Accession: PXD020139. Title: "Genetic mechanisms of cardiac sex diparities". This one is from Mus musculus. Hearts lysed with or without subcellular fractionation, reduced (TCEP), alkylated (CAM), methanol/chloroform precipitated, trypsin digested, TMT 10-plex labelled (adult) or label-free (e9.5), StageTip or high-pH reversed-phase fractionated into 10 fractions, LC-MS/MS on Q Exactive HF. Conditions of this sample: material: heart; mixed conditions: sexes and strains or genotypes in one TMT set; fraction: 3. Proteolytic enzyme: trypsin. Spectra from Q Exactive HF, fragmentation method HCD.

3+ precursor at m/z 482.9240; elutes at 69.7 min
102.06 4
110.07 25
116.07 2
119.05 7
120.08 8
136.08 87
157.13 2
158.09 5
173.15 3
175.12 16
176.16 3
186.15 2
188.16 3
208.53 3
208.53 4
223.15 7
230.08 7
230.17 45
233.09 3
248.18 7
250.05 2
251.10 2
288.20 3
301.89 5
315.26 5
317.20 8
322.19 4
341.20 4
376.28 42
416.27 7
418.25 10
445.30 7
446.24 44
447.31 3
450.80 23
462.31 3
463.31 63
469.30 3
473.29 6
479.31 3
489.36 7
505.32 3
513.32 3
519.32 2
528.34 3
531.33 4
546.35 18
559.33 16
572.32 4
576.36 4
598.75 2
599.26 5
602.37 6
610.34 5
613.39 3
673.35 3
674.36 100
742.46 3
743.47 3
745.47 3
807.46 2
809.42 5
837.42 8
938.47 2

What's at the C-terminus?
K, that is, lysine.

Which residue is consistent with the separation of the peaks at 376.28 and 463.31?
A residue mass of 87.03, that of serine (S), matches the observed gap of 87.03.

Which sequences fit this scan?
[TMT6plex]-SELDYM[Oxidation]SK[TMT6plex] (confident)

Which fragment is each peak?
ion	m/z
immonium E	102.06
immonium Y	136.08
y(2)-18^2	223.15
whole tag	230.17
b(1)	317.20
y(1)	376.28
a(2)	418.25
y(2)-18	445.30
b(2)	446.24
y(2)	463.31
a(3)	531.33
y(3)-64	546.35
b(3)	559.33
y(3)	610.34
b(4)	674.36
a(5)	809.42
b(5)	837.42

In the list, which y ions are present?
y1, y2 and y3.

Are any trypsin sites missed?
None were missed.

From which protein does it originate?
Titin (Ttn, A2ASS6), residues 34009 to 34016.

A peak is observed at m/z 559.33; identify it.
The ion b(3) gives the peak at m/z 559.33; it corresponds to the first 3 residues (SEL), charge 1+.